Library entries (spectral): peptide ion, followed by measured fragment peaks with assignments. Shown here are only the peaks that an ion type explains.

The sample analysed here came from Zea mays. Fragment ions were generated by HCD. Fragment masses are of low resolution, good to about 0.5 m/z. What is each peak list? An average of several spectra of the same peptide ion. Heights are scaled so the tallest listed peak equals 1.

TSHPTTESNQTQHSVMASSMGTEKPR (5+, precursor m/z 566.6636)
[
157.1,0.11 y1-H2O
175.1,0.17 y1
189.1,0.09 b2
272.1,0.33 y2
308.1,0.29 b3-H2O
326.1,0.38 b3
400.3,0.28 y3
496.8,0.35 y9^2
524.1,0.11 b5
529.2,0.19 y4
532.4,0.37 y10^2
625.3,0.14 b6
630.4,0.19 y5
669.3,0.13 y6-H2O
687.4,1.00 y6
688.3,0.31 y6 iso1
690.8,0.13 y13^2
736.3,0.08 b7-H2O
754.3,0.19 b7
759.6,0.18 y14^2
818.4,0.33 y7 or b15^2
823.3,0.10 b8-H2O or y15^2
905.3,0.23 y8
906.4,0.14 y8 iso1
992.4,0.23 y9
993.4,0.14 y9 iso1
1063.4,0.19 y10
1064.5,0.09 y10 iso1
1194.4,0.09 y11
1195.5,0.08 y11 iso1
]
How sure: 0.99

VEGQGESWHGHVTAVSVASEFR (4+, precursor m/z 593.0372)
[
159.1,0.23 Imm-W
175.1,0.16 y1
201.2,0.41 a2
229.2,0.31 b2
322.2,0.40 y2
451.2,0.16 y3
538.3,0.53 y4
539.3,0.25 y4 iso1
588.8,0.15 prec-H2O^4
609.4,1.00 y5
610.5,0.44 y5 iso1
680.6,0.17 y13^2
687.5,0.13 b7
738.6,0.28 b14^2
795.5,0.56 y7
796.6,0.34 y7 iso1
]
How sure: 0.99

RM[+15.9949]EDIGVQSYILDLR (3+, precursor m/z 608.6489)
[
403.3,0.17 y3
548.3,0.26 b4
629.5,0.46 y5
630.5,0.13 y5 iso1
718.4,1.00 b6
719.4,0.29 b6 iso1
789.5,0.29 a7
792.6,0.31 y6
817.5,0.45 b7
818.5,0.16 b7 iso1
879.6,0.60 y7
880.6,0.25 y7 iso1
989.7,0.06 y8-H2O
990.6,0.16 y8-NH3
1007.7,0.24 y8
1014.6,0.13 b9-H2O
1032.5,0.07 b9
]
How sure: 0.99